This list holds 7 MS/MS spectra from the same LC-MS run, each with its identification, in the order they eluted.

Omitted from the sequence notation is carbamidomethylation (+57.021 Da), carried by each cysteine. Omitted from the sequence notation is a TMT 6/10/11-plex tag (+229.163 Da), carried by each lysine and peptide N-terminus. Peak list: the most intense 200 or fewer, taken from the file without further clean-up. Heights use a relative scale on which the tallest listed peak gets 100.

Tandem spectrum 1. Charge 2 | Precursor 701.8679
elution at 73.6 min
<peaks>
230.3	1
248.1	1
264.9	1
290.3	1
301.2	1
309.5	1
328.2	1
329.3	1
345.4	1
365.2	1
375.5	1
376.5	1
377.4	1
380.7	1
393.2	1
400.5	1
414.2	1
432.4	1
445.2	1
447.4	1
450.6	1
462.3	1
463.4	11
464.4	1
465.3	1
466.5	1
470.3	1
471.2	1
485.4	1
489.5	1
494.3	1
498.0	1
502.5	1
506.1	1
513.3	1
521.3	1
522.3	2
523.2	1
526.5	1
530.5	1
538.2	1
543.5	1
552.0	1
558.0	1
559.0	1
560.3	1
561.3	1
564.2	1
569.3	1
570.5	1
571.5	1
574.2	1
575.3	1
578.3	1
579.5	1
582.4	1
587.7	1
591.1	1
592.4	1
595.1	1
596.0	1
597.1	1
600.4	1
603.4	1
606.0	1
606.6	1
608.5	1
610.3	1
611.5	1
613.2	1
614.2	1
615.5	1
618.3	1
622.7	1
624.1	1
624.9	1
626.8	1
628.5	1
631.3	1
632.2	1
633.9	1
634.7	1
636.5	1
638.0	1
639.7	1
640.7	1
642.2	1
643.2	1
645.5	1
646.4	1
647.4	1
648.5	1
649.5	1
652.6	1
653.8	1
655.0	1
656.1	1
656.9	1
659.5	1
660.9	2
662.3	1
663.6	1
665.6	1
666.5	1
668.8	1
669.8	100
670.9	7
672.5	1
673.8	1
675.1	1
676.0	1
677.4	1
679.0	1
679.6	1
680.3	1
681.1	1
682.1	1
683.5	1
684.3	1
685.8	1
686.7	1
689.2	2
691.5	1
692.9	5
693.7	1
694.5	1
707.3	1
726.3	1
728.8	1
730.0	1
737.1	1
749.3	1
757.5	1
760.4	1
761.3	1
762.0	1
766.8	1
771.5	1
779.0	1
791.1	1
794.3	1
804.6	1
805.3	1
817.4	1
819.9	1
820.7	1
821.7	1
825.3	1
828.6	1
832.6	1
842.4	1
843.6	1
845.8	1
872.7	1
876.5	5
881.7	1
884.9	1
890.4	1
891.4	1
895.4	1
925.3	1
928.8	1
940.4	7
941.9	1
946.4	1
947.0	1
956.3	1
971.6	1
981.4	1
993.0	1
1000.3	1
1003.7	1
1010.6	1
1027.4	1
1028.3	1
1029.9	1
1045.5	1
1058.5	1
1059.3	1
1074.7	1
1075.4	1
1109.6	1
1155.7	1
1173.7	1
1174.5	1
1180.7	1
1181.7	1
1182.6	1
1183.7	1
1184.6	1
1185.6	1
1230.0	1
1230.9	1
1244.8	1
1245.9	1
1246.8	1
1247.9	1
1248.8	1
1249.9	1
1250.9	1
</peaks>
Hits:
1. YEGM[Oxidation]VDSK (high, 90%)
Backbone bonds with an ion: 2 of 7
Source protein: 60S ribosomal protein L17 (PAPYR_9560, A0ABQ8UDM6)
Residues: 12-19
Marked peaks:
y2 463.4
y2 13C 464.4
b2 522.3
b2 13C 523.2
p-H2O²⁺ 692.9
b6 940.4

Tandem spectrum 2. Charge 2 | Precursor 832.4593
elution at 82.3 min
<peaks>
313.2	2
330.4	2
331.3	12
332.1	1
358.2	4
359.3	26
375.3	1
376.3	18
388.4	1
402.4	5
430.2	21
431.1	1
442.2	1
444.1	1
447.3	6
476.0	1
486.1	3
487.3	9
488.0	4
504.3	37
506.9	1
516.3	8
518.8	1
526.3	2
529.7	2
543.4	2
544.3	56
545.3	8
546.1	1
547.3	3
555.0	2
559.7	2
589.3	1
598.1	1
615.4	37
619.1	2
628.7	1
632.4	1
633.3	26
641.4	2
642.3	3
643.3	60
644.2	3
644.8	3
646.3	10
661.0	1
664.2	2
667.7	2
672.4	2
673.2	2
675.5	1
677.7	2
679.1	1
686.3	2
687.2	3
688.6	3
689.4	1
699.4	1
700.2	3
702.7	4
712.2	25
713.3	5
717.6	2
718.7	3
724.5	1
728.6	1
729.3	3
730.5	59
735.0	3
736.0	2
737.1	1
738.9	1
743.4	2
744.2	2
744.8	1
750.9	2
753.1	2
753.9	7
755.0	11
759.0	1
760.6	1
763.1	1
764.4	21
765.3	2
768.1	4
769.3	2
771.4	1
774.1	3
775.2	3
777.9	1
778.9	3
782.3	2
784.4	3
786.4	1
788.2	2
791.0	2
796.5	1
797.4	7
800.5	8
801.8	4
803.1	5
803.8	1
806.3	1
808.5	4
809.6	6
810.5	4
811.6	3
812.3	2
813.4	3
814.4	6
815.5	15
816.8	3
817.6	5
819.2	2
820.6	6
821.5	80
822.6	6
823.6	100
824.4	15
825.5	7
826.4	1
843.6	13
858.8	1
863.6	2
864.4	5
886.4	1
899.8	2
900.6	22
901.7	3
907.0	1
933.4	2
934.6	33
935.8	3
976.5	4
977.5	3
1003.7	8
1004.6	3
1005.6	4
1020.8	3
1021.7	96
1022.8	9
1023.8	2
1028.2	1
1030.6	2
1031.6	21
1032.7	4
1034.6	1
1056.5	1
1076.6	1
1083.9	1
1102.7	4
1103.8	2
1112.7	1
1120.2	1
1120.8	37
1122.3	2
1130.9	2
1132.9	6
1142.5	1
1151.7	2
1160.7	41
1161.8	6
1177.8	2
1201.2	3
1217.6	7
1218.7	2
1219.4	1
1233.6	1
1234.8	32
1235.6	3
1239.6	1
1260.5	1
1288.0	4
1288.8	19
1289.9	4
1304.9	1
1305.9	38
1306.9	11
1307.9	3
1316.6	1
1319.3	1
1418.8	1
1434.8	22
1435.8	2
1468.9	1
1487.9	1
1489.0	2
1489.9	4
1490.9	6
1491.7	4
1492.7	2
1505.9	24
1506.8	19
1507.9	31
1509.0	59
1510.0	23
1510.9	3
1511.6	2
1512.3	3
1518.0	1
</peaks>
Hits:
1. EANVSLGMEQK (very high, 99%)
Backbone bonds with an ion: 10 of 10
Source protein: COMM domain-containing protein 5 (PAPYR_156, A0ABQ8UWU2)
Residues: 62-72
Marked peaks:
a1 331.3
b1 359.3
y1 376.3
b2 430.2
b2 13C 431.1
y2-NH3 487.3
y2 504.3
a3 516.3
b3-H2O 526.3
b3 544.3
b3 13C 545.3
a4 or y3-H2O 615.4
y3 633.3
b4 643.3
b4 13C 644.2
b5-H2O 712.2
b5 730.5
y4 764.4
y4 13C 765.3
a6 815.5
y5 821.5
y5 13C 822.6
p-H2O²⁺ 823.6
p-NH3²⁺ 824.4
b6 843.6
b7 900.6
b7 13C 901.7
y6 934.6
y7-H2O or a8 1003.7
y7 1021.7
y7 13C 1022.8
b8 1031.6
b8 13C 1032.7
y8-H2O 1102.7
y8 1120.8
b9 1160.7
b9 13C 1161.8
y9 1234.8
b10 or y10-NH3 1288.8
y10 1305.9
y10 13C 1306.9

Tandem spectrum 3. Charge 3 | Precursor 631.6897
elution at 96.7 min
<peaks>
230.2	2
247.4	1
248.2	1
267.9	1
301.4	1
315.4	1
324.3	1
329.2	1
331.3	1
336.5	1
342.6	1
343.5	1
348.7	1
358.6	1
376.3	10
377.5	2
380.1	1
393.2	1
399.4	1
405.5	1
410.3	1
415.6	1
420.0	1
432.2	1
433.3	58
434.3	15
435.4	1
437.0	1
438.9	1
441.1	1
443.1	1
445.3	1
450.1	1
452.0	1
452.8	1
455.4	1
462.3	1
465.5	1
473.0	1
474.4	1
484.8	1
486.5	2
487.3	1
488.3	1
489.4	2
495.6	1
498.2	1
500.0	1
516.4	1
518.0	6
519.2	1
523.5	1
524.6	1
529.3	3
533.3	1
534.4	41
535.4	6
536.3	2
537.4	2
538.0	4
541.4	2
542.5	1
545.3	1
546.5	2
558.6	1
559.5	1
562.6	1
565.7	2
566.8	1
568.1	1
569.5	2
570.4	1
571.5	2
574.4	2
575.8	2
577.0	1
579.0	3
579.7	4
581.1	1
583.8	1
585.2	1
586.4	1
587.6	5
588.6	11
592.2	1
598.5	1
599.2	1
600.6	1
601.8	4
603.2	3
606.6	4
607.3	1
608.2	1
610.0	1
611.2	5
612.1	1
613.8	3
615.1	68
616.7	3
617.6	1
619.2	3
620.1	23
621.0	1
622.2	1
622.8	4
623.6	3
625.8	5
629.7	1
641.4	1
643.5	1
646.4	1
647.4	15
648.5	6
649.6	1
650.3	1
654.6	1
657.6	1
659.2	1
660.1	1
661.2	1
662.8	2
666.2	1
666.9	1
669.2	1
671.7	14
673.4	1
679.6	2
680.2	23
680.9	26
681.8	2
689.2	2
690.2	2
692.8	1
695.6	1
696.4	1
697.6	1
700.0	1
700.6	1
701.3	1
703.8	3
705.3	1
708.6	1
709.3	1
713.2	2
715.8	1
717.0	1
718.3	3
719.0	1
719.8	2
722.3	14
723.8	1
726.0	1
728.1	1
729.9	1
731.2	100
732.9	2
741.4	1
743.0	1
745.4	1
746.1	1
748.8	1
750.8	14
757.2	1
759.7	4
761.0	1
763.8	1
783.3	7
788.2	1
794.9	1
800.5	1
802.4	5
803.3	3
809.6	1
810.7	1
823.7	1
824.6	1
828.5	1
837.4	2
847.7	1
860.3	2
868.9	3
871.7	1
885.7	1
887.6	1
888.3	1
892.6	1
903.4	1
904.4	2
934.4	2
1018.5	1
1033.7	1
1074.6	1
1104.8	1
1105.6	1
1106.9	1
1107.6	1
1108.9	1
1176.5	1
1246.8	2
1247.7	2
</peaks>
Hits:
1. ECGILTNGTAITGK (very high, 99%)
Backbone bonds with an ion: 7 of 13
Source protein: Ion-transporting P-type ATPase (PAPYR_761, A0ABQ8UUE7)
Residues: 642-655
Marked peaks:
y1 376.3
y1 13C 377.5
y2 433.3
y2 13C 434.3
y3 534.4
y3 13C 535.4
y9-H2O²⁺ 537.4
b9²⁺ 588.6
y10²⁺ 603.2
b10-H2O²⁺ 615.1
y4 647.4
y4 13C 648.5
b11-H2O²⁺ 671.7
b11²⁺ 680.2
b4 689.2
b12-H2O²⁺ or b12-NH3²⁺ 722.3
b12²⁺ 731.2
b13-H2O²⁺ or b13-NH3²⁺ 750.8
b5 802.4
b5 13C 803.3

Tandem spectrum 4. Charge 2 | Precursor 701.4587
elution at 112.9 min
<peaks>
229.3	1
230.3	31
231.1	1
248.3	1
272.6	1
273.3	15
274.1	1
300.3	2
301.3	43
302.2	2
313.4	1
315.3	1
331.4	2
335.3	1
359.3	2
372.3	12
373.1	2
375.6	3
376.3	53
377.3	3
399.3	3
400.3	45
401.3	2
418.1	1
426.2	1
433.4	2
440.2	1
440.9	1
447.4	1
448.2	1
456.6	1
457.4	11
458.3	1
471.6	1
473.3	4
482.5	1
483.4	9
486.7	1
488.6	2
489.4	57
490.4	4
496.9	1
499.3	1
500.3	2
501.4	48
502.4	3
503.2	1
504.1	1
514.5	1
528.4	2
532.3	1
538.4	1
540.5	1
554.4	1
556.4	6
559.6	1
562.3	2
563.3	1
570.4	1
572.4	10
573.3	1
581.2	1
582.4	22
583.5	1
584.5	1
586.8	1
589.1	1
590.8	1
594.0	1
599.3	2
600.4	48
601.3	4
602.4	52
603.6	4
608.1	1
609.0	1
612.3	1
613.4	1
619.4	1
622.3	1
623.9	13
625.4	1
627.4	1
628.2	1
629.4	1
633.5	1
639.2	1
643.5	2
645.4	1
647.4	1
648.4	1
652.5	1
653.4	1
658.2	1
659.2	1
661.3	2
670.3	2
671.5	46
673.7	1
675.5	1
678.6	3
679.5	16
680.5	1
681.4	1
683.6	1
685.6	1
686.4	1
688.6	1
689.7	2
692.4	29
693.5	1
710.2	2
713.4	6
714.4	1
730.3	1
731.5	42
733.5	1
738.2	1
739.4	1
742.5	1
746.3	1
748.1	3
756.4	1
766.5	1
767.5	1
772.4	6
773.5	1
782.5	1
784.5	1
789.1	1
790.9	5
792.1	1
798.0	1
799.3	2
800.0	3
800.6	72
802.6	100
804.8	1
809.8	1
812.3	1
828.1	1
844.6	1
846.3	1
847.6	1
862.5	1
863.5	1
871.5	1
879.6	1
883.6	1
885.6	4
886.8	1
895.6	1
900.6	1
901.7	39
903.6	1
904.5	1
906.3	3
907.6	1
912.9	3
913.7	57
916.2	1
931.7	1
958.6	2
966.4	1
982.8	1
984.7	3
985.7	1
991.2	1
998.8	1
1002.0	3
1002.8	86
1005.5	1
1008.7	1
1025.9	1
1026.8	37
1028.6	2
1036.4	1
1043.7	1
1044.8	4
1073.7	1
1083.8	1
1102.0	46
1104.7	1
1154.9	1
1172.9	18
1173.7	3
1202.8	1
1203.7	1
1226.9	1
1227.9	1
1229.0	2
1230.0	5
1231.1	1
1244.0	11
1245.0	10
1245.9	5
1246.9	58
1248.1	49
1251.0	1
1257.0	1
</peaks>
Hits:
1. AVTVAEILK (very high, 99%)
Backbone bonds with an ion: 8 of 8
Source protein: Ribonucleases P/MRP protein subunit RPP25 (PAPYR_6540, A0ABQ8UJH5)
Residues: 71-79
Marked peaks:
a1 273.3
b1 301.3
a2 372.3
y1 376.3
y1 13C 377.3
b2 400.3
b2 13C 401.3
a3 473.3
b3-H2O 483.4
y2 489.4
y2 13C 490.4
b3 501.4
b3 13C 502.4
a4 572.4
b4-H2O 582.4
b4-H2O 13C 583.5
b4 600.4
b4 13C 601.3
y3 602.4
y3 13C 603.6
b5 671.5
p-H2O²⁺ 692.4
y4 731.5
b6 800.6
y5 802.6
a7 885.6
y6 901.7
b7 913.7
y7-H2O 984.7
y7-H2O 13C 985.7
y7 1002.8
b8 1026.8
y8 1102.0

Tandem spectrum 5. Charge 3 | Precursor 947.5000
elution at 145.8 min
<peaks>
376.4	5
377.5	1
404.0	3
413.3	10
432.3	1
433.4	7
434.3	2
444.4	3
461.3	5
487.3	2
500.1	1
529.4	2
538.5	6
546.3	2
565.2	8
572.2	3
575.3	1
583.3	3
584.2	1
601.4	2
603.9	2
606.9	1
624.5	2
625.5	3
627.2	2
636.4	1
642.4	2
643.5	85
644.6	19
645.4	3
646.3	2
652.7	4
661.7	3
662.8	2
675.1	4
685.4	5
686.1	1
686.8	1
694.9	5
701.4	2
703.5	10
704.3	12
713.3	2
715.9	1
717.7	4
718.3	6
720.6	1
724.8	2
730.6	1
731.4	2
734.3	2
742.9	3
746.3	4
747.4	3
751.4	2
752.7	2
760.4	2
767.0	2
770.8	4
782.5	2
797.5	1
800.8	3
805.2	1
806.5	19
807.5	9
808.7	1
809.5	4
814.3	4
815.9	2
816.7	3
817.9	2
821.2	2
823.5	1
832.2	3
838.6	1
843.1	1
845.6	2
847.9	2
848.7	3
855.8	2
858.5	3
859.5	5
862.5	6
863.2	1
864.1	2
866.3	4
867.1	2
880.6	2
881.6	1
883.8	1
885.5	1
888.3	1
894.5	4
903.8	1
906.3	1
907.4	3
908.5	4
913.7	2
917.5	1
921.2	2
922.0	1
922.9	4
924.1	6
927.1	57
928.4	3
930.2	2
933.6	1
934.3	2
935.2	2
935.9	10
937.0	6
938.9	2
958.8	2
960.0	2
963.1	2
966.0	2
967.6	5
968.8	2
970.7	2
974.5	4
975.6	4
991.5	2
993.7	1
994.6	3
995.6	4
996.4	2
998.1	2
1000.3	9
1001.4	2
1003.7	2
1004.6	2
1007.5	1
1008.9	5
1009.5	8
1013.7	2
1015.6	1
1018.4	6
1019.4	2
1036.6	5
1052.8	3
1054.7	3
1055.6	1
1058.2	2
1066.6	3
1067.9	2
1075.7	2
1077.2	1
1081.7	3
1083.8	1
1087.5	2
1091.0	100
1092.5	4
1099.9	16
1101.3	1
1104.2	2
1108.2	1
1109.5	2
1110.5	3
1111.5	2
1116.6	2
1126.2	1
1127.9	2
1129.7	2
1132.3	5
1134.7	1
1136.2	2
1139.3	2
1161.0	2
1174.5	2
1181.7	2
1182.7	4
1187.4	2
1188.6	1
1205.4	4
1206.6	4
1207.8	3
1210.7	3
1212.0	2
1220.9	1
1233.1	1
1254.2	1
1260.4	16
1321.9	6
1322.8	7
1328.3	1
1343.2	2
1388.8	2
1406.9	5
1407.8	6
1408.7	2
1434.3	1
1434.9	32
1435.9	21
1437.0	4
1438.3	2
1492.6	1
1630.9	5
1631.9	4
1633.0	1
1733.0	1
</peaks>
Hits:
1. TIGALCETMDLPVTDSTYPLGK (very high, 99%)
Backbone bonds with an ion: 11 of 21
Source protein: D-alanine--D-alanine ligase (PAPYR_1583, A0ABQ8URX6)
Residues: 96-117
Marked peaks:
y1 376.4
y1 13C 377.5
y2 433.4
y2 13C 434.3
b2 444.4
y4 643.5
y4 13C 644.6
b5 685.4
y11²⁺ 704.3
y5 806.5
y5 13C 807.5
b7 974.5
y7 994.6
b18²⁺ 1099.9
b9 1206.6
y9 1210.7
y11 1406.9
b11 1434.9
b11 13C 1435.9
b13 1630.9
b13 13C 1631.9

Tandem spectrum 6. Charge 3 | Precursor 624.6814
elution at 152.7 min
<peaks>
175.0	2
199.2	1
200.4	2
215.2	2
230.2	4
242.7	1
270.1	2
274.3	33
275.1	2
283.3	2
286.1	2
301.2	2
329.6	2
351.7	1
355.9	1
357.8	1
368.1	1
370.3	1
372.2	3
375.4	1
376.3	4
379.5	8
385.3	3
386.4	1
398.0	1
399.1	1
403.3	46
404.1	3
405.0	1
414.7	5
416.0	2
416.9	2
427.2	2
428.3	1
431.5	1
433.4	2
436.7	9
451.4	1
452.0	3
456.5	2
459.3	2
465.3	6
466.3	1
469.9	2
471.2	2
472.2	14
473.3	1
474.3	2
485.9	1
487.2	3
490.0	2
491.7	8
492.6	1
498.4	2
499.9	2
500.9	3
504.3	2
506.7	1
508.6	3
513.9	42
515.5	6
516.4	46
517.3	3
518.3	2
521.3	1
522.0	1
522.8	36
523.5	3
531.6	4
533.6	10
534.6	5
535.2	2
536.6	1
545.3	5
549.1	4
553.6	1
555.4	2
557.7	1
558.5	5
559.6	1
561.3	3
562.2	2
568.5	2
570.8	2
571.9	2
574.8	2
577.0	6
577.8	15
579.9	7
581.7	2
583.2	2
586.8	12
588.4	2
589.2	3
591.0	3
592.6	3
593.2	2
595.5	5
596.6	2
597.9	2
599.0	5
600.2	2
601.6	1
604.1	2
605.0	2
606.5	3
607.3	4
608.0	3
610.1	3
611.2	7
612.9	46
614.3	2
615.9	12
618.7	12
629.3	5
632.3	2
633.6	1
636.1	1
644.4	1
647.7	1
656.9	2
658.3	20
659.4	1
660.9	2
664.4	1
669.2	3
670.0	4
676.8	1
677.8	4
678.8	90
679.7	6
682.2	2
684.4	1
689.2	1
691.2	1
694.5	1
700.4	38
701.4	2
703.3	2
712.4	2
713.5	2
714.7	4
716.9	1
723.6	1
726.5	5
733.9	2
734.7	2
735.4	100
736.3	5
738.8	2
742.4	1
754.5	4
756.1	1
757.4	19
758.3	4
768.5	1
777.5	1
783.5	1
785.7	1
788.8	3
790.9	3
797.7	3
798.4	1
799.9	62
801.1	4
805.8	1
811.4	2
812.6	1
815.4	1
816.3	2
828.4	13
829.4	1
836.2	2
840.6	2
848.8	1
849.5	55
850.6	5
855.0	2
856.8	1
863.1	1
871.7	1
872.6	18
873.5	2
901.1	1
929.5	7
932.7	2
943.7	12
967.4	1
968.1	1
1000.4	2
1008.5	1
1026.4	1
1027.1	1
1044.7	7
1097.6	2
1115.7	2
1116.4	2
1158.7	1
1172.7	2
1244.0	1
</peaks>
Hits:
1. EDAIVDATQALLEVR (very high, 99%)
Backbone bonds with an ion: 13 of 14
Source protein: Conserved oligomeric Golgi complex subunit 1 (COG1) (PAPYR_441, A0ABQ8V0K5)
Residues: 342-356
Marked peaks:
y2 274.3
y3 403.3
y3 13C 404.1
b6²⁺ 436.7
b7²⁺ 472.2
b2 474.3
y9²⁺ 500.9
b8-H2O²⁺ 513.9
y4 516.4
b8²⁺ 522.8
b3 545.3
y10²⁺ 558.5
b9-H2O²⁺ 577.8
b9²⁺ 586.8
p-H2O³⁺ 618.7
y5 629.3
b4 658.3
b4 13C 659.4
b11²⁺ 678.8
y6 700.4
y6 13C 701.4
b12²⁺ 735.4
b5 or y14²⁺ 757.4
b13²⁺ 799.9
y7 828.4
y7 13C 829.4
b14²⁺ 849.5
b6 872.6
b6 13C 873.5
y8 929.5
b7 943.7
b8 1044.7
y10 1115.7

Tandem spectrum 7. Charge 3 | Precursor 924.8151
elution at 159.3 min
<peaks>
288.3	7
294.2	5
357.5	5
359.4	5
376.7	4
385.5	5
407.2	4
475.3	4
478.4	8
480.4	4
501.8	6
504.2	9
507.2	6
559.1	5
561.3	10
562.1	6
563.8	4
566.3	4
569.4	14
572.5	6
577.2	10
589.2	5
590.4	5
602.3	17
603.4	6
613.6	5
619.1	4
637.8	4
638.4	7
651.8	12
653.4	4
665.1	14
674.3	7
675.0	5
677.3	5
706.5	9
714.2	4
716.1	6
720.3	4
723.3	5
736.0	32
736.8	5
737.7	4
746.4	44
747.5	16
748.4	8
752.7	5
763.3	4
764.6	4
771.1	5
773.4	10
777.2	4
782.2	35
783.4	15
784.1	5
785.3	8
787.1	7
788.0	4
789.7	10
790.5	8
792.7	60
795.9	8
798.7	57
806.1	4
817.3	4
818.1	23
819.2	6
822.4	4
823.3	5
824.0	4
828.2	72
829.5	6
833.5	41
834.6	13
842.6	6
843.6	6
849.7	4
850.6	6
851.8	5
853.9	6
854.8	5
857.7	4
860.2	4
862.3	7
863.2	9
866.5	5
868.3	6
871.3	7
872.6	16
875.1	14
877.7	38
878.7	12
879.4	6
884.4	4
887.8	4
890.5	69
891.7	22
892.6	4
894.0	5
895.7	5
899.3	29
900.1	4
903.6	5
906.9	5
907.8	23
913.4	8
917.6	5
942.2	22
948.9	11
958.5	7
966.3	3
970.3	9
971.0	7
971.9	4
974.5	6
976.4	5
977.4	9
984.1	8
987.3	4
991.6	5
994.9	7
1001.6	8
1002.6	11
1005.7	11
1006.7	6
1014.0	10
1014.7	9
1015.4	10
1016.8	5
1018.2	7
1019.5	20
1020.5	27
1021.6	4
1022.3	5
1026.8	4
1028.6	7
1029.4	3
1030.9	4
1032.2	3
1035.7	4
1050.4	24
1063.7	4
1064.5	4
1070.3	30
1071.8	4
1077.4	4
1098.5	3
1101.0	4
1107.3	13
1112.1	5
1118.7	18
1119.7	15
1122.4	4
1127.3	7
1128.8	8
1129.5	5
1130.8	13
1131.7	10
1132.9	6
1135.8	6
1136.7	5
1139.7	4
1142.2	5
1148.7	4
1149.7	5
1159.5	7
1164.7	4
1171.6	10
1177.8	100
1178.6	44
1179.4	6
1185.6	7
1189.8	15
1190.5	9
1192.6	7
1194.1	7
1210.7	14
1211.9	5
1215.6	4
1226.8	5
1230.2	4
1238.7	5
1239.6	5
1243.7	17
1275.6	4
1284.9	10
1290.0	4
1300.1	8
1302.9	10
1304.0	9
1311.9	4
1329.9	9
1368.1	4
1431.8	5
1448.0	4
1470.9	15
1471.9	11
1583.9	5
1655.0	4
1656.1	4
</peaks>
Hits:
1. EPITDGYGDPPVLAVEGSPFDVLR (very high, 99%)
Backbone bonds with an ion: 12 of 23
Source protein: Uncharacterized protein (PAPYR_9569, A0ABQ8U839)
Residues: 204-227
Marked peaks:
y2 288.3
b1 359.4
b3 569.4
y12²⁺ 651.8
b12²⁺ 736.0
y6 746.4
y6 13C 747.5
y15-H2O²⁺ 789.7
b13²⁺ 792.7
y15²⁺ 798.7
b14²⁺ 828.2
y7 833.5
y7 13C 834.6
y8-H2O 872.6
b15²⁺ 877.7
y8 890.5
y8 13C 891.7
b16²⁺ 942.2
y9-H2O 1001.6
y9-NH3 1002.6
b7 1005.7
b7 13C 1006.7
b18²⁺ 1014.0
y9 1019.5
y10 1118.7
y10 13C 1119.7
y11-H2O 1171.6
b9 1177.8
b9 13C 1178.6
y11 1189.8
y12 1302.9
y12 13C 1304.0
b12 1470.9
b12 13C 1471.9
b13 1583.9
b14 1655.0
b14 13C 1656.1

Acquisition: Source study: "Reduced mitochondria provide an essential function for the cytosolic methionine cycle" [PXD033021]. Sample: Paratrimastix pyriformis. Sample details: material: cells; tmt channels: differential centrifugation subcellular fractions (LOPIT). For digestion, trypsin was used. Acquisition: CID on Orbitrap Fusion. The fragment scans are low resolution (about ±0.5 m/z).